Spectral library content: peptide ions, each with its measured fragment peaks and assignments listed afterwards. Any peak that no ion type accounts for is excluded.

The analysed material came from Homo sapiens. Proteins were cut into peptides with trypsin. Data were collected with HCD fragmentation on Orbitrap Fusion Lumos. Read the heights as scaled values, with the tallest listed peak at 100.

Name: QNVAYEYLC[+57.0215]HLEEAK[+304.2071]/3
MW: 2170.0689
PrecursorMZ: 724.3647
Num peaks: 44
110.071 41 imm. H
136.076 54 imm. Y
207.113 21 internal AY-CO
223.155 9 internal HL-CO
225.098 49 b2-H2O
226.082 47 b2-NH3
235.107 11 internal AY
243.109 50 b2
251.150 10 internal HL
265.118 13 internal YE-CO
293.113 24 internal YE
298.097 21 internal C[+57.0215]H
305.214 14 tag ion
324.167 26 b3-H2O
325.151 56 b3-NH3
342.177 23 b3
364.150 11 internal AYE
395.203 15 b4-H2O
396.187 33 b4-NH3
411.181 18 internal LC[+57.0215]H
451.320 58 y1
456.177 13 internal YEY
515.797 23 y6^2
522.357 56 y2
595.812 18 y7^2
651.400 55 y3
652.353 11 y8^2
687.310 8 b6-H2O
733.885 19 y9^2
734.390 28 y9^2 M+1
762.431 14 y4-H2O
780.442 100 y4
789.399 8 y10-H2O^2
798.407 15 y10^2
850.373 10 b7-H2O
879.938 18 y11^2
880.440 26 y11^2 M+1
893.526 76 y5
915.456 16 y12^2
915.958 32 y12^2 M+1
963.456 12 b8-H2O
1030.584 32 y6
1123.486 12 b9-H2O
1190.616 23 y7
Reliability: 99%